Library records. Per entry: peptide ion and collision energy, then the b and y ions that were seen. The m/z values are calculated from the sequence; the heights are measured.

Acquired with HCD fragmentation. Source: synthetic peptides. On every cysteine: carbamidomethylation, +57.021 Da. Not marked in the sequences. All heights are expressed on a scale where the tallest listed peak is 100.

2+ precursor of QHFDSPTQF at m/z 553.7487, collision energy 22
166.086 | 94 "y1"
266.125 | 10 "b2"
294.145 | 68 "y2"
356.656 | 24 "b6++"
395.193 | 8 "y3"
407.180 | 55 "b7++"
413.193 | 3 "b3"
471.209 | 92 "b8++"
492.245 | 37 "y4"
528.220 | 26 "b4"
579.277 | 6 "y5"
615.252 | 74 "b5"
694.304 | 5 "y6"
712.305 | 13 "b6"
813.353 | 100 "b7"
941.411 | 89 "b8"

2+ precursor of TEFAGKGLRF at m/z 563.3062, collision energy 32
166.086 | 20 "y1"
231.098 | 97 "b2"
322.187 | 8 "y2"
339.208 | 11 "y6++"
374.727 | 34 "y7++"
378.166 | 31 "b3"
435.271 | 6 "y3"
448.261 | 87 "y8++"
449.203 | 5 "b4"
480.767 | 10 "b9++"
492.293 | 48 "y4"
506.225 | 4 "b5"
512.782 | 18 "y9++"
620.388 | 17 "y5"
677.409 | 100 "y6"
748.446 | 100 "y7"
895.515 | 99 "y8"

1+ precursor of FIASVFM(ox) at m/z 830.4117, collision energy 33
166.053 | 32 "y1"
261.160 | 38 "b2"
313.122 | 100 "y2"
332.197 | 17 "b3"
412.190 | 6 "y3"
419.229 | 12 "b4"
499.222 | 5 "y4"

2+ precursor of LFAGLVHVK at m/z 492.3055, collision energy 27
147.113 | 3 "y1"
246.181 | 3 "y2"
261.160 | 38 "b2"
332.197 | 5 "b3"
362.229 | 6 "y7++"
383.240 | 8 "y3"
389.218 | 2 "b4"
435.763 | 14 "y8++"
482.309 | 7 "y4"
595.393 | 3 "y5"
652.414 | 29 "y6"
723.451 | 100 "y7"
738.430 | 2 "b7"
837.498 | 2 "b8"
870.520 | 17 "y8"

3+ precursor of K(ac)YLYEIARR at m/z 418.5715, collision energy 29
175.119 | 9 "y1"
258.174 | 7 "y4++"
322.696 | 3 "y5++"
334.176 | 5 "b2"
402.257 | 2 "y3"
404.227 | 25 "y6++"
447.260 | 3 "b3"
460.769 | 100 "y7++"
515.341 | 3 "y4"
542.301 | 99 "y8++"
644.384 | 3 "y5"
807.447 | 3 "y6"

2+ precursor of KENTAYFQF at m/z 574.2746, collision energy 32
166.086 | 75 "y1"
237.121 | 2 "b4++"
272.640 | 2 "b5++"
294.145 | 10 "y2"
354.172 | 4 "b6++"
372.188 | 5 "b3"
441.213 | 2 "y3"
473.235 | 5 "b4"
544.273 | 31 "b5"
707.336 | 100 "b6"
854.404 | 34 "b7"
982.463 | 13 "b8"

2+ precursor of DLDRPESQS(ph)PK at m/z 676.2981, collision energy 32
147.113 | 7 "y1"
229.118 | 7 "b2"
244.166 | 100 "y2"
344.145 | 2 "b3"
411.164 | 6 "y3"
500.246 | 24 "b4"
504.729 | 21 "y8++"
562.243 | 4 "y9++"
597.299 | 2 "b5"
626.255 | 9 "y5"
726.342 | 27 "b6"
813.374 | 11 "b7"
852.350 | 18 "y7"
941.432 | 27 "b8"
1108.431 | 2 "b9"

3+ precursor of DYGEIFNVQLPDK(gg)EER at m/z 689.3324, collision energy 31
175.119 | 7 "y1"
279.098 | 27 "b2"
304.162 | 3 "y2"
336.119 | 16 "b3"
433.204 | 3 "y3"
444.215 | 20 "y6++"
465.162 | 16 "b4"
500.757 | 4 "y7++"
564.786 | 2 "y8++"
578.246 | 4 "b5"
614.320 | 4 "y9++"
671.341 | 6 "y10++"
675.342 | 11 "y4"
744.876 | 10 "y11++"
790.369 | 6 "y5"
801.418 | 4 "y12++"
887.422 | 100 "y6"
894.450 | 8 "y14++"
938.425 | 4 "b8"
1000.506 | 31 "y7"
1128.564 | 29 "y8"
1227.633 | 10 "y9"
1341.676 | 7 "y10"

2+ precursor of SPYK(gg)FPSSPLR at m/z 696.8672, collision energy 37
175.119 | 11 "y1"
185.092 | 17 "b2"
288.203 | 1 "y2"
348.155 | 6 "b3"
385.256 | 8 "y3"
472.288 | 4 "y4"
523.293 | 1 "y8++"
553.269 | 4 "b9++"
559.320 | 8 "y5"
590.293 | 9 "b4"
653.351 | 4 "y10++"
656.373 | 100 "y6"
737.362 | 3 "b5"
803.441 | 78 "y7"
1045.579 | 33 "y8"
1208.642 | 23 "y9"

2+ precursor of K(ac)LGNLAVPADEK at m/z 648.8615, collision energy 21
147.113 | 2 "y1"
276.155 | 7 "y2"
284.197 | 22 "b2"
341.218 | 6 "b3"
391.182 | 2 "y3"
455.261 | 9 "b4"
462.219 | 2 "y4"
559.272 | 100 "y5"
568.345 | 19 "b5"
639.382 | 10 "b6"
658.341 | 17 "y6"
729.378 | 29 "y7"
738.451 | 34 "b7"
842.462 | 10 "y8"
956.505 | 5 "y9"
1013.526 | 44 "y10"
1021.568 | 3 "b10"
1126.610 | 4 "y11"
1150.610 | 1 "b11"

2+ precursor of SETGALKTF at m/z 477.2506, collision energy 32
166.086 | 45 "y1"
217.082 | 100 "b2"
267.134 | 28 "y2"
318.130 | 8 "b3"
369.213 | 5 "y7++"
395.229 | 45 "y3"
508.313 | 20 "y4"
579.350 | 18 "y5"
636.372 | 38 "y6"
737.419 | 48 "y7"
788.415 | 5 "b8"

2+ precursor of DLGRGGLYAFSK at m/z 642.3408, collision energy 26
147.113 | 20 "y1"
229.118 | 2 "b2"
234.145 | 48 "y2"
381.213 | 20 "y3"
416.719 | 3 "b8++"
452.250 | 13 "y4"
528.285 | 8 "y10++"
584.827 | 100 "y11++"
615.314 | 3 "y5"
669.368 | 8 "b7"
832.431 | 22 "b8"
842.441 | 4 "y8"
903.468 | 51 "b9"
1050.537 | 52 "b10"
1137.569 | 28 "b11"